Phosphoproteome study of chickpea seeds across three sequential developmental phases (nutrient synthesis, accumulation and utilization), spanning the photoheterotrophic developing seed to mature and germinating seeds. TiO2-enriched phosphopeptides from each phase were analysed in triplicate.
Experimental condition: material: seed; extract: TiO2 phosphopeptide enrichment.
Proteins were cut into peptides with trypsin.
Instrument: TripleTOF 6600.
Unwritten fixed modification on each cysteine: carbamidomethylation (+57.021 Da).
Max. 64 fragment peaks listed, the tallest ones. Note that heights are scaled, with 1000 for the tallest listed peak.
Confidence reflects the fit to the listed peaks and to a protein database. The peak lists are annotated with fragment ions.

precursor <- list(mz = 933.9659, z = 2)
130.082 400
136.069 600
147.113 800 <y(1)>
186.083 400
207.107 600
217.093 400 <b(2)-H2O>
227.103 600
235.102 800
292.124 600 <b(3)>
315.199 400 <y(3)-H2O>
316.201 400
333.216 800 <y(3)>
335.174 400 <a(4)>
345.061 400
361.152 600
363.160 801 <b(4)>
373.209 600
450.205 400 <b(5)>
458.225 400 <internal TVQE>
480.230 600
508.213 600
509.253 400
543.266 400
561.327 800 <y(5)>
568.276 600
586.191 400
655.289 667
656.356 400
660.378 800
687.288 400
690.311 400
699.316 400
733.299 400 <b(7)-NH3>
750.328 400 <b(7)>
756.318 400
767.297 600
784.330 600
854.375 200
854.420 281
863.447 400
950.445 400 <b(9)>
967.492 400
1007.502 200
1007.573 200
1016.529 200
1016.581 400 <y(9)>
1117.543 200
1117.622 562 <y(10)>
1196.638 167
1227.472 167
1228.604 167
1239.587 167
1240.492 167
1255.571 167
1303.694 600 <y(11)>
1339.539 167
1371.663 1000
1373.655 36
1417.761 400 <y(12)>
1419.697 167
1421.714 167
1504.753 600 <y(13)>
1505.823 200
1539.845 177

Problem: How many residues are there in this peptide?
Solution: The peptide is 17 residues long.

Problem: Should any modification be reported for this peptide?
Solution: No, none to report.

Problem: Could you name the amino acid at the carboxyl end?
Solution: The residue is lysine (K).

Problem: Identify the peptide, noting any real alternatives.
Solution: YAGASNWTVQEVVESVK (near certain)